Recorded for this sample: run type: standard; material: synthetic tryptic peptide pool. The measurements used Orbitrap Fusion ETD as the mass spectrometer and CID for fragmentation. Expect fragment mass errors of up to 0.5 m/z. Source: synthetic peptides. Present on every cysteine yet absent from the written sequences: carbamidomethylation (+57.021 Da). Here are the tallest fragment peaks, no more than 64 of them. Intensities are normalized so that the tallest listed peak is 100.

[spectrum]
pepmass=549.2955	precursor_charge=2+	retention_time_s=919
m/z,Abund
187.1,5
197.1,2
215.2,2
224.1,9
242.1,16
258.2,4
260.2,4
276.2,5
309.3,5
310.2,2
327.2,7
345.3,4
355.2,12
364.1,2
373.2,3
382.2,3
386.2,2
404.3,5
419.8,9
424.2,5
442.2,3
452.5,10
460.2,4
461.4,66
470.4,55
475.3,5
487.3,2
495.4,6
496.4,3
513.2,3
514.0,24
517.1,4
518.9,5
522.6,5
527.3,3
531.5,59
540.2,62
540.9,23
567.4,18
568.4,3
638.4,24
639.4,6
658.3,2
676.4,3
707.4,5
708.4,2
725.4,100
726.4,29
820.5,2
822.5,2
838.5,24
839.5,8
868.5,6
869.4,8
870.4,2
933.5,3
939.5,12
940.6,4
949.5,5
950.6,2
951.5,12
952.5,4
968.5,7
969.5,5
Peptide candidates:
1) ASTISAYKEK, probability 0.99
Formula: C48H80N12O17
Monoisotopic mass: 1096.5764 Da
Mass error: +0.0 ppm
Explained intensity: 72%
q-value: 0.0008
Order not shown by the fragments: none
Fragment ions: 276.2 y2 | 404.3 y3 | 567.4 y4 | 638.4 y5 | 725.4 y6 | 838.5 y7 | 419.8 y7(2+) | 939.5 y8 | 470.4 y8(2+) | 514.0 y9(2+) | 260.2 b3 | 373.2 b4 | 460.2 b5 | 822.5 b8 | 951.5 b9 | 258.2 y2-H2O | 386.2 y3-H2O | 707.4 y6-H2O | 820.5 y7-H2O | 461.4 y8-H2O(2+) | 242.1 b3-H2O | 355.2 b4-H2O | 442.2 b5-H2O | 513.2 b6-H2O | 676.4 b7-H2O | 933.5 b9-H2O | 345.3 a4 | 540.2 p-H2O(2+) | 568.4 y4 isotope | 639.4 y5 isotope | 726.4 y6 isotope | 839.5 y7 isotope | 940.6 y8 isotope | 952.5 b9 isotope